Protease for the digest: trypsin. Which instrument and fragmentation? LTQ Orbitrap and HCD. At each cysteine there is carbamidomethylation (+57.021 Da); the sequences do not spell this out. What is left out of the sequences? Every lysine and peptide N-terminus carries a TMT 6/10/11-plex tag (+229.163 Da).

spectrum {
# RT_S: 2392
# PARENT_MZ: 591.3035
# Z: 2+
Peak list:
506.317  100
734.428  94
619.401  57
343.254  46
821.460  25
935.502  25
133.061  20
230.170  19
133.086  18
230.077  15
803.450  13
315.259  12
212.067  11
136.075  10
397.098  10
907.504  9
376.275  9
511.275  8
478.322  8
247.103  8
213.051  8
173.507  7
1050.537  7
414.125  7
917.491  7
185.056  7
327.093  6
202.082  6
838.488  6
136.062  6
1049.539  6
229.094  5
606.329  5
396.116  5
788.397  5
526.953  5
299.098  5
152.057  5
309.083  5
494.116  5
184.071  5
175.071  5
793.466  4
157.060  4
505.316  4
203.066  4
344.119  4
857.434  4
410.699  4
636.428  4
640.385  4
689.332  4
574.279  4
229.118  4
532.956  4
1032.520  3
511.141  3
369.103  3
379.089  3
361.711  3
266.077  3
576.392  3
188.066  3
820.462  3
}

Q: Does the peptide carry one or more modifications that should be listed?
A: No modifications to list.

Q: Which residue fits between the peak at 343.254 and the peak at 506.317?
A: The observed gap, 163.063, agrees with the residue mass of tyrosine (Y), 163.063.

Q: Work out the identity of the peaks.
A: 133.06 y1+ +N, 247.10 y2+ +N, 343.25 b1+ +I, 506.32 b2+ +Y, 619.40 b3+ +I, 734.43 b4+ +D, 821.46 b5+ +S, 935.50 b6+ +N, 1049.54 b7+ +N, 229.09 y2-H2O+, 230.08 y2-NH3+, 344.12 y3-NH3+, 803.45 b5-H2O+, 917.49 b6-H2O+, 1032.52 b7-NH3+, 315.26 a1+, 478.32 a2+, 793.47 a5+, 907.50 a6+, 175.07 int DS-CO, 184.07 int SN-H2O, 185.06 int DS-H2O, 202.08 int SN, 203.07 int DS, 229.12 int ID, 136.08 immonium Y, 230.17 tag ion

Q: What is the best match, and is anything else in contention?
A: IYIDSNNN
Est. probability: 0.99

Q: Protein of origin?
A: Clathrin heavy chain 1 (CLTC, Q00610), residues 882 to 889.

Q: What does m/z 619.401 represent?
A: The peak at m/z 619.401 belongs to b3+, i.e. the first 3 residues (IYI), charge 1+.

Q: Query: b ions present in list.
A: b1, b2, b3, b4, b5, b6 and b7.

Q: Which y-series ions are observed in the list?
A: y1 and y2.